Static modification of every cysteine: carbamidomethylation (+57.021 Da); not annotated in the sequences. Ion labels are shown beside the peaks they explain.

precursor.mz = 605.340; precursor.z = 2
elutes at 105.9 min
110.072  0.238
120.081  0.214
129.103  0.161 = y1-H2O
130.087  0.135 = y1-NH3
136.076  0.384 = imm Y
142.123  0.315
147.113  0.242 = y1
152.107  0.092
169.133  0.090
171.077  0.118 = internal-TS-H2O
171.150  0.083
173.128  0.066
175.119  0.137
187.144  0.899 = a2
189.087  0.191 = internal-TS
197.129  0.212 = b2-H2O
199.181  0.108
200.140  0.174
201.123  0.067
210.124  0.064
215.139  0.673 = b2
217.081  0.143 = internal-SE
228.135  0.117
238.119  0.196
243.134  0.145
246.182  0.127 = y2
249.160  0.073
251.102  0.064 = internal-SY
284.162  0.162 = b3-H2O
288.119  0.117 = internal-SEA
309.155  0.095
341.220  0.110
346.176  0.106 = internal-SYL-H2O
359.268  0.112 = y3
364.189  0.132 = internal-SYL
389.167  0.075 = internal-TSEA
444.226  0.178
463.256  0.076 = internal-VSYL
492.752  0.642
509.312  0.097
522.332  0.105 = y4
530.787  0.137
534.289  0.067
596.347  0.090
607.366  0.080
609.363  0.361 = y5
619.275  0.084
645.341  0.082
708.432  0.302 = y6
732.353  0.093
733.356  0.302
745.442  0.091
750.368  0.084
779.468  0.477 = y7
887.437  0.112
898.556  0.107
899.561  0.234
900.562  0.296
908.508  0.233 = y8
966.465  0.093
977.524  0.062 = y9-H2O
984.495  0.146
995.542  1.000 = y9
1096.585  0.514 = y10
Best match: ITSEAVSYLVK
Reliability: 99%
Modified residues: none
Bond coverage: 10 of 10
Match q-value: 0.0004
Neutral mass: 1208.665 Da
Stretches of unproven order: none

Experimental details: Automated in-StageTip (PreOmics iST) lysis, reduction and alkylation at 95 °C, trypsin/LysC digestion; eukaryotic peptides fractionated into 8 high-pH reversed-phase fractions; nanoLC on uPAC micropillar columns, label-free DDA on Q Exactive HF-X. Conditions of this sample: organism: Gallus gallus; fraction: high-pH fraction 7. The protease here was trypsin. MS2 fragmentation method: HCD.